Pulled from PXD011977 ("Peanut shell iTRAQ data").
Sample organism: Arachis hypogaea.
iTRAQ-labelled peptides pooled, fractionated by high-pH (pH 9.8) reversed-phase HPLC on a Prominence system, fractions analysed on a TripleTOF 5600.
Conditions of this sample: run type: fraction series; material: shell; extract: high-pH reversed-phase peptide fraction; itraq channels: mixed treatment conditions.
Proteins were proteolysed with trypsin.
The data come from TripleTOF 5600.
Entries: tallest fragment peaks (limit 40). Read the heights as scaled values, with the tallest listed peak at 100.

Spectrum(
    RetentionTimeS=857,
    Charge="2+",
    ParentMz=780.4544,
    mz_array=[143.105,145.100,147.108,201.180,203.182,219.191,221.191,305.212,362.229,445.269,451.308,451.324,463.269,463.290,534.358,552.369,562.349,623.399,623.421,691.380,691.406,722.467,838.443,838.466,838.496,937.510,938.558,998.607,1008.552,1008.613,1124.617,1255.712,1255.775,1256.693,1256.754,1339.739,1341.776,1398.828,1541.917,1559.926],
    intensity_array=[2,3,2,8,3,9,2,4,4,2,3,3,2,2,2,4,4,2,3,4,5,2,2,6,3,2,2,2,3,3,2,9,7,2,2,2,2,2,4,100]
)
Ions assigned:
| m/z | ion |
|---|---|
| 451.324 | y1 |
| 552.369 | y2 |
| 623.399 | y3 |
| 722.467 | y4 |
| 362.229 | b1 |
| 463.290 | b2 |
| 562.349 | b3 |
| 691.406 | b4 |
| 838.466 | b5 |
| 1008.552 | b7 |
| 445.269 | b2-H2O |
| 534.358 | a3 |
| 1559.926 | prec |
| 305.212 | tag ion |
Call: [iTRAQ8plex]-GTVEFVATK[iTRAQ8plex] (high, 99%)
Monoisotopic mass: 1558.9180 Da | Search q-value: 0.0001 | Stretches of unproven order: none